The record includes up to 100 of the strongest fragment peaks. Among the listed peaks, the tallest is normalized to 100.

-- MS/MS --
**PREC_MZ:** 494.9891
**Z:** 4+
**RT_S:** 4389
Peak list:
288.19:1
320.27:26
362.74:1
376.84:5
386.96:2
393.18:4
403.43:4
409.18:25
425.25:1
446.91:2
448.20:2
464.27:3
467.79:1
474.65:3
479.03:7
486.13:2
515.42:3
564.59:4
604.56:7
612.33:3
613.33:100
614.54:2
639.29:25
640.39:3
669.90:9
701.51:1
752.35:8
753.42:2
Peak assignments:
y2+: 288.19
y3+: 448.20
y8++: 515.42
y10++: 613.33
y11++: 669.90
b1+: 393.18
b3+: 639.29
b3++: 320.27
b4+: 752.35
a2+: 464.27
b3+ isotope: 640.39
b4+ isotope: 753.42
Best candidate: [TMT6plex]-YVM[Oxidation]LPVADQDQC[Carbamidomethyl]IR + an aluminium ion in place of three protons (+23.958 Da) (site open) - probable, 90%
Protein: Haptoglobin (HP, P00738)
Location: 298-311
Measured neutral mass: 1975.927 Da

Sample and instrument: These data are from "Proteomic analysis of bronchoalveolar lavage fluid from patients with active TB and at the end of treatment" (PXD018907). Sample organism: Homo sapiens. Protease: trypsin. Fragment spectra were generated by CID and measured on Orbitrap Fusion Lumos. Fragment m/z values are accurate only to about 0.5.